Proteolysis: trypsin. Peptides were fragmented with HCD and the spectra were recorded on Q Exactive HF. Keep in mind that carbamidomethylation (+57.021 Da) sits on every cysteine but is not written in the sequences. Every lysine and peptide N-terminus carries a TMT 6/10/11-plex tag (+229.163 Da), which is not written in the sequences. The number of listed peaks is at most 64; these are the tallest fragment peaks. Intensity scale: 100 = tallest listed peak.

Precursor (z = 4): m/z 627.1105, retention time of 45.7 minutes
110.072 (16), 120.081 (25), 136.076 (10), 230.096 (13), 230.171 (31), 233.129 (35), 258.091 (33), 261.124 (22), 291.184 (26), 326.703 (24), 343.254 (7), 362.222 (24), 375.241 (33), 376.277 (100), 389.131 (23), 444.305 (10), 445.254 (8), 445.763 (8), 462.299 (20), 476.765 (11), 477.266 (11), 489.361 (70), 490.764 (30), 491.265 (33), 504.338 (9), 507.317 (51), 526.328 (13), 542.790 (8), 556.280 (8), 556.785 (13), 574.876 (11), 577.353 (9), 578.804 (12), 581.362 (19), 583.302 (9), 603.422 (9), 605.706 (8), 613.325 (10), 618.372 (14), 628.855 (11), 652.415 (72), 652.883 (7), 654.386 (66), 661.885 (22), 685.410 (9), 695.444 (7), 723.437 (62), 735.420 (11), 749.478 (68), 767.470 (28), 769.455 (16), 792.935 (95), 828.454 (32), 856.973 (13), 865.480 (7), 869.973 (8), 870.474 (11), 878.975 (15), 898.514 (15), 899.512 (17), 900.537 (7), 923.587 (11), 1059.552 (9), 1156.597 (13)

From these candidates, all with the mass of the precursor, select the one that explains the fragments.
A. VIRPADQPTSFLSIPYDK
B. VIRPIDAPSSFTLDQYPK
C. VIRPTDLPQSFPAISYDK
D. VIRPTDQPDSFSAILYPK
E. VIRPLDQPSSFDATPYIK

Answer: E
Matching the b and y ions to the spectrum gives 1 for A, 3 for B, 1 for C, 4 for D and 13 for E.

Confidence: 0.99
Ion assignments: 376.277: y1 | 489.361: y2 | 749.478: y4 | 375.241: y4++ | 923.587: b6 | 462.299: b6++ | 526.328: b7++ | 618.372: b9++ | 661.885: b10++ | 735.420: b11++ | 792.935: b12++ | 828.454: b13++ | 878.975: b14++ | 652.883: b10-H2O++ | 869.973: b14-H2O++ | 233.129: int. PY-CO | 261.124: int. PY | 120.081: immonium F | 136.076: immonium Y | 230.171: intact tag | 870.474: b14-H2O++ 13C